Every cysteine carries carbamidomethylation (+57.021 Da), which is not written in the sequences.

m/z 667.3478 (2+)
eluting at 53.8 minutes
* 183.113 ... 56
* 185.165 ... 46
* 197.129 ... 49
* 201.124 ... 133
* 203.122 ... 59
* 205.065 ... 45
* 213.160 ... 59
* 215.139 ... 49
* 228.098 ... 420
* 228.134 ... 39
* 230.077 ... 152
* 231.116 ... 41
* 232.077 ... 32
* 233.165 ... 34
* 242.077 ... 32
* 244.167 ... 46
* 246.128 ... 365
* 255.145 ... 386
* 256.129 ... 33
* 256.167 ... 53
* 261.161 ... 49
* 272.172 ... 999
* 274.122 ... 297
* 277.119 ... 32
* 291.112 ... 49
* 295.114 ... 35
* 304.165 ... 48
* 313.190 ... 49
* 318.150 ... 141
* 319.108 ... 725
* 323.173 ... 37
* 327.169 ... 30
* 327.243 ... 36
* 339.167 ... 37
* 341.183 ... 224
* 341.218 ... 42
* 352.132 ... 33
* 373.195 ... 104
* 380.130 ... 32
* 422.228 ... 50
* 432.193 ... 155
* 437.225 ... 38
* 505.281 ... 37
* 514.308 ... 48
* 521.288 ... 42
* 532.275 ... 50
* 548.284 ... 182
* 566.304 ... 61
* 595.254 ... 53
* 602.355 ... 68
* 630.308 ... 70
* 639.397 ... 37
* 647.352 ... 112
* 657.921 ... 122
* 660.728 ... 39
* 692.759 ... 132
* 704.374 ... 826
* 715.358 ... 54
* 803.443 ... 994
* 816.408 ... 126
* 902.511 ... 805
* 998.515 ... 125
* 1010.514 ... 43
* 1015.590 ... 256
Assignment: SACIVVGVFEPR, 90%
Mods: only the fixed ones; Molecular formula: C59H96N16O17S; Precursor error: -3.7 ppm; Cleavages seen: 7 of 11; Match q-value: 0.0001; Residues whose order the peaks leave open: S1-C3, F9-E10, P11-R12
Fragment assignments: internal IV-CO = 185.165 | internal IV = 213.160 | internal AC = 232.077 | internal CI-CO = 246.128 | y(2)-NH3 = 255.145 | internal VVG = 256.167 | y(2) = 272.172 | internal CI = 274.122 | internal FE = 277.119 | a(3) = 291.112 | internal GVF = 304.165 | b(3) = 319.108 | b(4) = 432.193 | y(4) = 548.284 | y(5) = 647.352 | y(6) = 704.374 | y(7) = 803.443 | y(8) = 902.511 | y(9) = 1015.590

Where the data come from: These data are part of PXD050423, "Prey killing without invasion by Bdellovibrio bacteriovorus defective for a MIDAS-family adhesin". Recorded for this sample: organism: Escherichia coli prey with Bdellovibrio bacteriovorus predator; strain: B. bacteriovorus HD100 Δbd0875 on E. coli S17-1; material: empty bdelloplasts enriched by Percoll gradient; genotype: predator deletion of bd0875 (MIDAS adhesin). The peptides result from digestion with trypsin. Recorded with HCD fragmentation (instrument: Q Exactive).